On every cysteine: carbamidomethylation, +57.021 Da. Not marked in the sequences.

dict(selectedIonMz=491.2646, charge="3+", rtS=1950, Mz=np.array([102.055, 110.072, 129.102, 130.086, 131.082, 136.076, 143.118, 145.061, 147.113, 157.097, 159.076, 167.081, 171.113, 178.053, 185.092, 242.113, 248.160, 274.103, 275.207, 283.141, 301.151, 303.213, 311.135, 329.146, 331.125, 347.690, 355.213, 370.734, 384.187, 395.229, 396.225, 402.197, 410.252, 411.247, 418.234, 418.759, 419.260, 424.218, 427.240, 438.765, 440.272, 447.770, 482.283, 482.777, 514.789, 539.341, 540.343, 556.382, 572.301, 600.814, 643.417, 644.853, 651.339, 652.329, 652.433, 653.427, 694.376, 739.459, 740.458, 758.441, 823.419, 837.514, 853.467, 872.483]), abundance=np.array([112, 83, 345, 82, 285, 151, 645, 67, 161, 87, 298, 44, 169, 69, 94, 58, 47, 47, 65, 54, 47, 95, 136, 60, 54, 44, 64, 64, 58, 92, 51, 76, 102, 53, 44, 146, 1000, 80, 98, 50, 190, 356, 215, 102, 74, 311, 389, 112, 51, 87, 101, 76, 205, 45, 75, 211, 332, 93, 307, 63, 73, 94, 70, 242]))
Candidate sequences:
1. AVTGDGVNDSPALKK | 0.99
Molecular formula: C62H106N18O23
Precursor mass error: +2.8 ppm
Explained intensity: 28%
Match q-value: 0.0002
Precursor neutral mass: 1470.772 Da
Stretches of unproven order: A1-V2, G6-V7, P11-L13
Annotated peaks: y(1)-H2O = 129.102; y(1)-NH3 = 130.086; a(2) = 143.118; y(1) = 147.113; b(2) = 171.113; internal-TGD = 274.103; y(2) = 275.207; internal-VND = 329.146; internal-TGDG = 331.125; y(10)++ = 514.789; y(5) = 556.382; y(11)++ = 572.301; y(12)++ = 600.814; y(6) = 643.417; y(13)++ = 651.339; y(7) = 758.441; y(8) = 872.483

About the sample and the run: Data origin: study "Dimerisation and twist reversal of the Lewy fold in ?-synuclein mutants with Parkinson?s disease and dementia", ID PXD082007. Source species: Homo sapiens. Sample details: material: brain; extract: sarkosyl-insoluble fraction; method: label-free LC-MS/MS, Q Exactive Plus. Proteins were cut into peptides with trypsin. Fragmentation | HCD.